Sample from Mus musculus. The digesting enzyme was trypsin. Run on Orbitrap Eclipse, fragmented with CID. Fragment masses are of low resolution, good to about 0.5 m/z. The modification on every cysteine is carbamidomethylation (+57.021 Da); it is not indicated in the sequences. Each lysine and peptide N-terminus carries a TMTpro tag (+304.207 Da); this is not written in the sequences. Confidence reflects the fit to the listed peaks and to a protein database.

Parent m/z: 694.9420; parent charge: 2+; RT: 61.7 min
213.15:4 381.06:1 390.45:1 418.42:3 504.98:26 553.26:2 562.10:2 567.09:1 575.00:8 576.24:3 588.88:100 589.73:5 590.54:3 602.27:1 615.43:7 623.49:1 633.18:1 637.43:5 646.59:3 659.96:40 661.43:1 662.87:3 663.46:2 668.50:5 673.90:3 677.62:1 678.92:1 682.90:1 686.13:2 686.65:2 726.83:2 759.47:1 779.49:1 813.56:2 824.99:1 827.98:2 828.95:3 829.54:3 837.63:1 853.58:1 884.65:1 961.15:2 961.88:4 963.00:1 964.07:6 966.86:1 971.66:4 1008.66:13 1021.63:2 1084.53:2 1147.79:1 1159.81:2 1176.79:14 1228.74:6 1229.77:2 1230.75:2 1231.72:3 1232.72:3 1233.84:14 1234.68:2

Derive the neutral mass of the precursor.
1387.869 Da. Working: subtract the proton mass 1.00728 from the m/z, then multiply by 2.

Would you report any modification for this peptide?
No modification to report.

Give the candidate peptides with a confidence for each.
LSAKPAPP
Assignment confidence: high, 99%

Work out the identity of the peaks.
213.15 [y2], 418.42 [b1], 504.98 [b4^2], 588.88 [b6^2], 686.13 [prec-H2O^2], 813.56 [y5], 971.66 [y7], 1008.66 [b4], 1159.81 [b6-NH3], 1176.79 [b6]

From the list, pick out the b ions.
b1, b4 and b6.

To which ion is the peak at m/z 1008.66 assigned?
At m/z 1008.66: b4, corresponding to the first 4 residues (LSAK), charge 1+.